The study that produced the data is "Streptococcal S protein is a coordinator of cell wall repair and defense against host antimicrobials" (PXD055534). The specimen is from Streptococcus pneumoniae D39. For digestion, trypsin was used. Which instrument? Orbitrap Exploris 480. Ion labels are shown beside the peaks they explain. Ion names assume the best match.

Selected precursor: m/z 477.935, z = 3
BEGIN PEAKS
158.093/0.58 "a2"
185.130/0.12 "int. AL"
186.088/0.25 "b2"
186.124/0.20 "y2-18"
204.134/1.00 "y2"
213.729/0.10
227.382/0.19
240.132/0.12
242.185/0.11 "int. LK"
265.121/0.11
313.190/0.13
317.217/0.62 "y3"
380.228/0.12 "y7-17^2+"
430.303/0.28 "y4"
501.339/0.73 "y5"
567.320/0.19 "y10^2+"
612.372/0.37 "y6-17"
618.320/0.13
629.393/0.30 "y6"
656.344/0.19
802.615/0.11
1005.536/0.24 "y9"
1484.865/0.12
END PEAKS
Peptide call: NALKDNFQALLGK
P(correct): 0.99
Mods: none
Elemental formula: C64H106N18O19
Theoretical neutral mass: 1430.7882 Da
Share of listed intensity explained: 81%
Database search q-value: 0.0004
Protein match: Alkaline-shock protein (SPD_0402, A0A0H2ZN02)
Residues: 40-52